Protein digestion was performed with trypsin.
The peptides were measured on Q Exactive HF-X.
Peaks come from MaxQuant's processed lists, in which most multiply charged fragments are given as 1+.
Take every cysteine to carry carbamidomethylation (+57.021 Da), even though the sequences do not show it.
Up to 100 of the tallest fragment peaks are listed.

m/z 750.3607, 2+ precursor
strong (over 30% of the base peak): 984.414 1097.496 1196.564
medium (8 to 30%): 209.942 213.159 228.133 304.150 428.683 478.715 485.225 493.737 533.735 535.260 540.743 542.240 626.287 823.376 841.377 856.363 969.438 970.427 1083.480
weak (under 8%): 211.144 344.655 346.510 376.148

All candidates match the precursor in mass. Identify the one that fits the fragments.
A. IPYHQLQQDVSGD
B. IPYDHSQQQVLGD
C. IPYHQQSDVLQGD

IPYDHSQQQVLGD, candidate B. Matching b and y ions: 1 for A, 8 for B and 3 for C.

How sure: almost certain
Matched peaks: 211.144 (b2), 213.159 (internal VL), 228.133 (internal QV), 304.150 (y3), 376.148 (internal PYD), 485.225 (b8(2+)), 540.743 (b9-NH3(2+)), 626.287 (b5), 823.376 (b7-H2O), 841.377 (b7), 969.438 (b8), 1097.496 (b9), 1196.564 (b10)